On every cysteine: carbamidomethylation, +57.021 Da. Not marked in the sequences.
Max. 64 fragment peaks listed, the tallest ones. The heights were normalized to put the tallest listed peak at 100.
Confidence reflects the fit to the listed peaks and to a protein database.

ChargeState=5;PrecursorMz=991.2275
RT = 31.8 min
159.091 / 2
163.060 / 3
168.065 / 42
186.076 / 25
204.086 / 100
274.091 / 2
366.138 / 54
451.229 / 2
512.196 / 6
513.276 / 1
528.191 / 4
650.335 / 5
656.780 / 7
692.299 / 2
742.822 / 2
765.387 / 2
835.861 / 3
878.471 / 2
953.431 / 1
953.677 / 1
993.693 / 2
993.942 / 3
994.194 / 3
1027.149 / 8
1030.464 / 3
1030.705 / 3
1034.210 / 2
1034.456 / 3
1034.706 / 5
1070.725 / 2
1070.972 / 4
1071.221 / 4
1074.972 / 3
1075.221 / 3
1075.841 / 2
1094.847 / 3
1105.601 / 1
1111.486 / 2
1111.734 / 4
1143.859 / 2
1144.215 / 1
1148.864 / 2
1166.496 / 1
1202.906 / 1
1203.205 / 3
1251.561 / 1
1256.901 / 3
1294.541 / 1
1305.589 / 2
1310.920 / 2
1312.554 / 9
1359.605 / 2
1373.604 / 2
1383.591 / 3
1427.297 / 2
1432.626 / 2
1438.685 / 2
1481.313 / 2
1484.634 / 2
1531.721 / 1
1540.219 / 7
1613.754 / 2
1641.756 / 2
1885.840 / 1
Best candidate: AEIHGGSLINLTWTAPGDDYDHGTAHK, glycosylated (about 2076 Da of glycan, composition uncertain), 0.90
Measured neutral mass: 4951.101 Da
Annotated peaks:
513.276  y5
650.335  y6
1312.554  y12
656.780  y12^2+
1383.591  y13
692.299  y13^2+
1484.634  y14
742.822  y14^2+
835.861  y15^2+
451.229  b4
765.387  b8
878.471  b9
1105.601  b11
1294.541  y12-18
168.065  HexNAc-2H2O oxonium
186.076  HexNAc-H2O oxonium
204.086  HexNAc oxonium
274.091  NeuAc-H2O oxonium
366.138  HexHexNAc oxonium
528.191  Hex2HexNAc oxonium
1027.149  Y1^3+
1094.847  Y2^3+
1148.864  Y3^3+
1256.901  Y5^3+
1438.685  Y0^2+
1540.219  Y1^2+
1641.756  Y2^2+
159.091  imm W

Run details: Digestion of the proteins employed trypsin. Fragmentation mode: HCD.